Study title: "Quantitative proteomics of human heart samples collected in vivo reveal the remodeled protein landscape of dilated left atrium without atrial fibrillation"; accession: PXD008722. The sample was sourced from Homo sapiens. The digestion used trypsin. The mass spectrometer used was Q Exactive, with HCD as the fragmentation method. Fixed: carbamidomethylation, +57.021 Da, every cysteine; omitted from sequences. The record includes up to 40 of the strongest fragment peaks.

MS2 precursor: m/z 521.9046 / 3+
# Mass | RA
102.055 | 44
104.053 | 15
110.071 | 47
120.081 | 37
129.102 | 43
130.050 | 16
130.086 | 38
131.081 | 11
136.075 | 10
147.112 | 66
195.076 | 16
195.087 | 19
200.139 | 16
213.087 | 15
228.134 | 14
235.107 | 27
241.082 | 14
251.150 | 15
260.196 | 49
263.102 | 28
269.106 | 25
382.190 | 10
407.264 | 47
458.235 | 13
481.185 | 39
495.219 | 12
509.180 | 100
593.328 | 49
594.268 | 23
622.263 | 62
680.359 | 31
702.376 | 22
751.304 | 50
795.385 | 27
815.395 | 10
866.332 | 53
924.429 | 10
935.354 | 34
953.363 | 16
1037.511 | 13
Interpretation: EEMHLEDSAN[+0.9840]FIK (0.98)
Precursor error: -0.2 ppm; Share of listed intensity explained: 78%; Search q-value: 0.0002; Protein: Sarcoplasmic/endoplasmic reticulum calcium ATPase 2 (ATP2A2, P16615); Position in protein: 573-585; Taxon: Homo sapiens; Precursor neutral mass: 1562.692 Da
Matched peaks: 147.11 (y1), 260.20 (y2), 407.26 (y3), 593.33 (y5), 680.36 (y6), 795.39 (y7), 924.43 (y8), 1037.51 (y9), 129.10 (y1-H2O), 130.09 (y1-NH3), 241.08 (b2-H2O), 509.18 (b4-H2O), 622.26 (b5-H2O), 751.30 (b6-H2O), 866.33 (b7-H2O), 953.36 (b8-H2O), 102.06 (a1), 235.11 (internal N[+0.9840]F-CO), 251.15 (internal HL), 263.10 (internal N[+0.9840]F), 269.11 (internal MH), 382.19 (internal MHL), 495.22 (internal HLED), 104.05 (Imm-M), 110.07 (Imm-H), 120.08 (Imm-F)